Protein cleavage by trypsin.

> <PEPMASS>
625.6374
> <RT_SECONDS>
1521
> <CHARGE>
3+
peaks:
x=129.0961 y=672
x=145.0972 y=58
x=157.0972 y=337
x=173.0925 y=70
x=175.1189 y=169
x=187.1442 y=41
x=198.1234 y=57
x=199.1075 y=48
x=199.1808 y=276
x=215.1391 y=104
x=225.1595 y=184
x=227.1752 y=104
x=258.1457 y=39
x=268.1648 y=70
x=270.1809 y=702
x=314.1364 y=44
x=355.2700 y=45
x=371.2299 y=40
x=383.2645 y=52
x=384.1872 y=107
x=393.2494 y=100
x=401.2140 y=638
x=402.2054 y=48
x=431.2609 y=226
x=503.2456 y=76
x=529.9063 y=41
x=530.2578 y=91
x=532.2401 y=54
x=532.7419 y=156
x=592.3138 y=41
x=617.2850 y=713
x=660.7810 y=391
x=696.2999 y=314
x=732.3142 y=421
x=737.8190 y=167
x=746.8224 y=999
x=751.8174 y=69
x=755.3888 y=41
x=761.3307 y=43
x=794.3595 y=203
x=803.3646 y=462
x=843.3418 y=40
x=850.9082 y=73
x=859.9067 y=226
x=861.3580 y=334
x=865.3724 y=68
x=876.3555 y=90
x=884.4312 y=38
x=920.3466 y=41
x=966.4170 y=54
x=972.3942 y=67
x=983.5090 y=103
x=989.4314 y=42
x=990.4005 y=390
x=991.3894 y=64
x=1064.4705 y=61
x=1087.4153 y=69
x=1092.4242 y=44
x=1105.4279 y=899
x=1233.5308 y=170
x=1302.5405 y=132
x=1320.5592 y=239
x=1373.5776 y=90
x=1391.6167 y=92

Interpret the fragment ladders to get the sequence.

Precursor: m/z 625.6374; charge: 3+; neutral mass: 1873.890 Da.

y series read C-terminus first; origin at water plus a proton (19.018):
y1 175.1189: +156.1011 = R
y3 401.2140: +226.0951 = a gap consistent with E + P
y4 530.2578: +129.0438 = E
y5 617.2850: +87.0272 = S
y6 732.3142: +115.0292 = D
y7 861.3580: +129.0438 = E
y8 990.4005: +129.0425 = E
y9 1105.4279: +115.0274 = D
y10 1233.5308: +128.1029 = K
y11 1320.5592: +87.0284 = S
From the last y ion to the intact peptide (MH+): 554.34 = a gap that this step does not resolve

b series from the N-terminal end, starting value H+ (1.007):
b(n) 157.0972: +156.0899 = a gap consistent with R, or G + V
b(n) 270.1809: +113.0837 = L/I
b(n) 383.2645: +113.0836 = L/I

b 383.2645 plus y 1320.5592 differs from the neutral mass plus two protons by 172.08 = a gap consistent with A + T

So far the sequence reads {156.0899}LL{172.08}SKDEEDSE{226.0951}R, with masses in place of the unread parts. Leu and Ile weigh the same, so both are written L.

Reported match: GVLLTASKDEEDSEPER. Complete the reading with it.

The gap of 156.0899 is GV, calculated 156.090.
The gap of 172.08 is TA, calculated 172.085.
The gap of 226.0951 is PE, calculated 226.095.
Calculated mass 1873.891 Da; observed 1873.890 Da.

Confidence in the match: 99%
Peaks accounted for: 175.12 = y1, 401.21 = y3, 530.26 = y4, 617.29 = y5, 732.31 = y6, 861.36 = y7, 990.40 = y8, 1105.43 = y9, 1233.53 = y10, 1320.56 = y11, 660.78 = y11²⁺, 696.30 = y12²⁺, 746.82 = y13²⁺, 803.36 = y14²⁺, 859.91 = y15²⁺, 157.10 = b2, 270.18 = b3, 383.26 = b4, 384.19 = y3-NH3, 843.34 = y7-H2O, 972.39 = y8-H2O, 1087.42 = y9-H2O, 1302.54 = y11-H2O, 1373.58 = y12-H2O, 737.82 = y13-H2O²⁺, 794.36 = y14-H2O²⁺, 355.27 = a4, 145.10 = int TA-CO, 173.09 = int TA, 187.14 = int LT-CO, 199.18 = int LL-CO, 215.14 = int LT, 227.18 = int LL, 314.14 = int SEP